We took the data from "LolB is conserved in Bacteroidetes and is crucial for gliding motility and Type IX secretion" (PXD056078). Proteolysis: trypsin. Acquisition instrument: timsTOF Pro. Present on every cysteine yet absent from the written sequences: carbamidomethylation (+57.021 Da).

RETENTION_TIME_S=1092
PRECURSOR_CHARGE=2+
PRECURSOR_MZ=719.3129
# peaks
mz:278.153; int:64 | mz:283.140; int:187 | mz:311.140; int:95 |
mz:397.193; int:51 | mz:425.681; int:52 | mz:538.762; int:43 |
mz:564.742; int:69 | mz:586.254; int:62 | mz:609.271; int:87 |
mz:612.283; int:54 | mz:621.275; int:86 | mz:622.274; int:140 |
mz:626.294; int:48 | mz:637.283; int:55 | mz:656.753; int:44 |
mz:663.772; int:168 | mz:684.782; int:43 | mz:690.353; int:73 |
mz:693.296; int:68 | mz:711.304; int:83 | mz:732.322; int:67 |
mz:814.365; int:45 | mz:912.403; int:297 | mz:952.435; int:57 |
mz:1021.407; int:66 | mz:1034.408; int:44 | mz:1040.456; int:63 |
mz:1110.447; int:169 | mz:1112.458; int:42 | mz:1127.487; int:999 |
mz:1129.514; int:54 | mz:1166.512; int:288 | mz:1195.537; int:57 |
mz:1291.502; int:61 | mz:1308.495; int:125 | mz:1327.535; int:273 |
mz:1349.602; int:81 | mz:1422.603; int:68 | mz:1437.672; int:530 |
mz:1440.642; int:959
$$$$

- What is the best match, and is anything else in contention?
  FYSQYQTDEEK [99%]

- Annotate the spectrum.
  311.140	b2
621.275	y5
912.403	y7
1040.456	y8
1127.487	y9